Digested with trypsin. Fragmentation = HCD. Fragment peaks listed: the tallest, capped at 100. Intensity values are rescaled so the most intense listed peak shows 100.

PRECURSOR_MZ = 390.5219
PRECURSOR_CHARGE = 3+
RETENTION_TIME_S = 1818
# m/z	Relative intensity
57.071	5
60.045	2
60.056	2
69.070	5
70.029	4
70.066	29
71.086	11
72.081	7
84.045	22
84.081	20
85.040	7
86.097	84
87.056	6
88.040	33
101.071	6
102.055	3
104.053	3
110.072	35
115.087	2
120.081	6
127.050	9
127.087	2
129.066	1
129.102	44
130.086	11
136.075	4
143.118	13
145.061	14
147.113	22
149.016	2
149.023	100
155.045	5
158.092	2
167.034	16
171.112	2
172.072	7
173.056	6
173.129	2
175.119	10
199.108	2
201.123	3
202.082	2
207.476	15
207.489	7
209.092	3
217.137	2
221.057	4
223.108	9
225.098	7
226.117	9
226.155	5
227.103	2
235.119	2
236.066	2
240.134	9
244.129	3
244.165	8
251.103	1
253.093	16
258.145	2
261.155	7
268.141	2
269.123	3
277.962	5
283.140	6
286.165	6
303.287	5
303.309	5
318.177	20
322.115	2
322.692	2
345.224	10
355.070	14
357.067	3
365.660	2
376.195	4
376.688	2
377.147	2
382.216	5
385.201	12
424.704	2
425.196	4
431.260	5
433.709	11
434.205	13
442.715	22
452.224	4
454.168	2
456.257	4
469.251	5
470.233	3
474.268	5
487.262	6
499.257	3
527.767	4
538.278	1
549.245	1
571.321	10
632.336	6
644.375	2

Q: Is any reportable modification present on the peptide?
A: Nope.

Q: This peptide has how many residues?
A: 11 amino acid residues.

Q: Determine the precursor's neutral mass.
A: Neutral mass = 3 × (m/z − 1.00728) = 1168.544 Da.

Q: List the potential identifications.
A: DGIDHSNIGNK (0.99)

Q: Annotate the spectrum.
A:
86.097	immonium L/I
129.102	y1-18
110.072	immonium H
88.040	a1
147.113	y1
442.715	y8^2
318.177	y3
84.081	immonium K-17
145.061	a2
434.205	y8-17^2
385.201	y7^2
130.086	y1-17
433.709	y8-18^2
261.155	y2
173.056	b2
632.336	y6
87.056	immonium N
155.045	b2-18
431.260	y4
452.224	internal HSNI
527.767	y10^2
376.195	y7-18^2
244.129	y2-17
499.257	y9^2
60.045	immonium S
258.145	a3
454.168	internal DHSN
376.688	y7-17^2